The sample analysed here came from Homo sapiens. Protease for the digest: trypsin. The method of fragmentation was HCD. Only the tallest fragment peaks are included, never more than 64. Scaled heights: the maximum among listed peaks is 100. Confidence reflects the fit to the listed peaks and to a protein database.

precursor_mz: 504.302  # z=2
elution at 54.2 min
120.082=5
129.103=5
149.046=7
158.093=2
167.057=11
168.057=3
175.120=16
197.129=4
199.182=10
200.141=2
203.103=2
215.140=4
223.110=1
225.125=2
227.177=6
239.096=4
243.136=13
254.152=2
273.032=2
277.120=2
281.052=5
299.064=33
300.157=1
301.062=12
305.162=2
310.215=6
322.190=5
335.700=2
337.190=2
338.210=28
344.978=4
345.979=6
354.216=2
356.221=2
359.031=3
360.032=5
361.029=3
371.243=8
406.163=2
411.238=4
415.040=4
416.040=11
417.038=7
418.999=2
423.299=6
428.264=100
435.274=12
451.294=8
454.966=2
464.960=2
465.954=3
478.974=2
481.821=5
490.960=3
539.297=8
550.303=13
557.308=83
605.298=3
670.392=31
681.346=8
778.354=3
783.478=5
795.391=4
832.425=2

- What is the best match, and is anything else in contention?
  [Gln->pyro-Glu]-QLLLEGPVR - 99%

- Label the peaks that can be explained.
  {"158.093": "y1-NH3+", "175.120": "y1+", "197.129": "a2+", "199.182": "LL-CO internal", "215.140": "LE-CO internal", "225.125": "b2+", "227.177": "LL internal", "243.136": "LE internal", "254.152": "GPV internal", "300.157": "LEG internal", "310.215": "a3+", "335.700": "y6++", "338.210": "b3+", "354.216": "y3-NH3+", "356.221": "LLE internal", "371.243": "y3+", "411.238": "y4-NH3+", "423.299": "a4+", "428.264": "y4+", "451.294": "b4+", "539.297": "y5-H2O+", "557.308": "y5+", "670.392": "y6+", "783.478": "y7+"}

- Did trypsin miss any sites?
  Missed sites: 0.